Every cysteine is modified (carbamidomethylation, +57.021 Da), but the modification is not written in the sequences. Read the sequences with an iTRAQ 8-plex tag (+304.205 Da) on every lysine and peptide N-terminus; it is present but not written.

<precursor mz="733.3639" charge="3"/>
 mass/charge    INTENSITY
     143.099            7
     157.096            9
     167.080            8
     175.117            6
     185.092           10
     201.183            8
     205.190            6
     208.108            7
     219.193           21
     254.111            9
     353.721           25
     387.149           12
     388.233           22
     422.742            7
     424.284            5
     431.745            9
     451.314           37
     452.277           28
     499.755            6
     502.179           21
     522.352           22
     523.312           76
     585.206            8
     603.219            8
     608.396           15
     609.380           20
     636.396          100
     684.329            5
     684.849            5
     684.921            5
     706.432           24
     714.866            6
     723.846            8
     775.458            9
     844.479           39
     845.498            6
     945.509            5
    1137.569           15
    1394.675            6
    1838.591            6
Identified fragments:
- 157.10: internal PS-CO
- 167.08: internal PS-H2O
- 185.09: internal PS
- 353.72: y4²⁺
- 387.15: internal PSSD
- 388.23: y5-H3PO4²⁺
- 424.28: a1
- 431.75: y6-H3PO4²⁺
- 451.31: y1
- 452.28: b1
- 502.18: internal PSSDD
- 522.35: y2
- 523.31: b2
- 603.22: internal PSSDDT
- 608.40: a3
- 609.38: y3
- 636.40: b3
- 684.33: y11-H3PO4²⁺
- 706.43: y4
- 775.46: y5-H3PO4
- 1137.57: b8
Rank 1: FAIPSSDDTSS[+79.9663]PSAK (confidence 0.95)
Modifications: phosphorylation on S11
Calculated monoisotopic mass: 2197.0765 Da
Error: -3.0 ppm
Measured neutral mass: 2197.070 Da

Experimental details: Material from Phaeodactylum tricornutum was analysed. Source instrument: LTQ Orbitrap Velos.